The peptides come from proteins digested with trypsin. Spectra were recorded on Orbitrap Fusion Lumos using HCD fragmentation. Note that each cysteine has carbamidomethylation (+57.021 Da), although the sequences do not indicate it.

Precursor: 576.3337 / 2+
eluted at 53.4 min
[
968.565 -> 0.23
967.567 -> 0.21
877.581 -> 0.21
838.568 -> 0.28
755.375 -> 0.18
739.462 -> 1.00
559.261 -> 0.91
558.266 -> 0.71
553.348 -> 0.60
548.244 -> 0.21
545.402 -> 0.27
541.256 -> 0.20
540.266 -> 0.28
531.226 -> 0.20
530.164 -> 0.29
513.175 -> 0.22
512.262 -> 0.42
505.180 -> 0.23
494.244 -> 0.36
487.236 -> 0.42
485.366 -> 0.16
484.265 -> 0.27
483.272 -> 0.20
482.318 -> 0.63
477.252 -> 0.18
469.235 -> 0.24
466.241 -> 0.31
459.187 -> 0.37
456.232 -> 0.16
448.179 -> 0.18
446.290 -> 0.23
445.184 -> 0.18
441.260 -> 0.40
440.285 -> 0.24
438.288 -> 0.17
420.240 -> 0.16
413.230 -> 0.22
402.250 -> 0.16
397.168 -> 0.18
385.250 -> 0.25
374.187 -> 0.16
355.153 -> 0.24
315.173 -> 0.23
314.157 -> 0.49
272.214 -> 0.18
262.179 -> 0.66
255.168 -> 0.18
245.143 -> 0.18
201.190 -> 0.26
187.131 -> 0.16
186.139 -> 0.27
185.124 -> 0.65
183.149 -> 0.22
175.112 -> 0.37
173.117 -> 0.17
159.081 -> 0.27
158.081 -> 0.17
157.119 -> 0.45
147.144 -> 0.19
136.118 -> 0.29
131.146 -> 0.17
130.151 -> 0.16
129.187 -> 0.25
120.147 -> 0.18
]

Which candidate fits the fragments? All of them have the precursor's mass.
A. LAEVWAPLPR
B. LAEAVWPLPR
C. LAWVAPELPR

LAEVWAPLPR, choice A.

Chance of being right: 99%
Fragment assignments: 175.112 y1+, 185.124 b2+, 314.157 b3+, 385.250 y3+, 413.230 b4+, 482.318 y4+, 484.265 y8++, 553.348 y5+, 967.567 y8+, 968.565 y8+ isotope